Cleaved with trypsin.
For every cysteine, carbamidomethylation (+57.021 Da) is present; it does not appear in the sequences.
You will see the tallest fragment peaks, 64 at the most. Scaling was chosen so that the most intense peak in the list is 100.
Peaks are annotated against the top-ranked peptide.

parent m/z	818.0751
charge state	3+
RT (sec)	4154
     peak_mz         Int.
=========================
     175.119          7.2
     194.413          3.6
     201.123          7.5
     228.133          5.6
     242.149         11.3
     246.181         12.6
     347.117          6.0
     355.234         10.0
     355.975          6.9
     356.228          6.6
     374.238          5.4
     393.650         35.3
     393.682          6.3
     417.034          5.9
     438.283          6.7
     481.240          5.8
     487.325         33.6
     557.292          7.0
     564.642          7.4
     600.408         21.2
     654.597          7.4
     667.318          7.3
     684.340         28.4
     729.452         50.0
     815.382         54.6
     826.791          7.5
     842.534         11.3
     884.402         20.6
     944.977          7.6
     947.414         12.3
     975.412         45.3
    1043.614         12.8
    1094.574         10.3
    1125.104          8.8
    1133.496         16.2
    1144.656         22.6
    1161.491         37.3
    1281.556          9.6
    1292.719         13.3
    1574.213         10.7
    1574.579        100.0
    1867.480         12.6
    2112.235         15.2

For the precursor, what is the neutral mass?
2451.203 Da, the result of (m/z minus 1.00728) times 3.

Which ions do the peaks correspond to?
228.133 [internal NI], 242.149 [internal LQ], 246.181 [y2], 347.117 [internal CW], 355.234 [internal ILQ], 356.228 [y3-H2O], 374.238 [y3], 487.325 [y4], 600.408 [y5], 667.318 [b6-NH3], 684.340 [b6], 729.452 [y6], 815.382 [b7], 842.534 [y7], 947.414 [a8], 975.412 [b8], 1043.614 [y9], 1133.496 [a9], 1144.656 [y10], 1161.491 [b9]

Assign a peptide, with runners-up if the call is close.
1. IRDGNQMCWFTSNIEILQVK: very high

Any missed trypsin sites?
Count: 1. Location: after R2.

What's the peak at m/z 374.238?
That's y3 at m/z 374.238, in other words the last 3 residues (QVK), charge 1+.

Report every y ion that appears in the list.
y2, y3, y4, y5, y6, y7, y9 and y10.

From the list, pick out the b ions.
b6, b7, b8 and b9.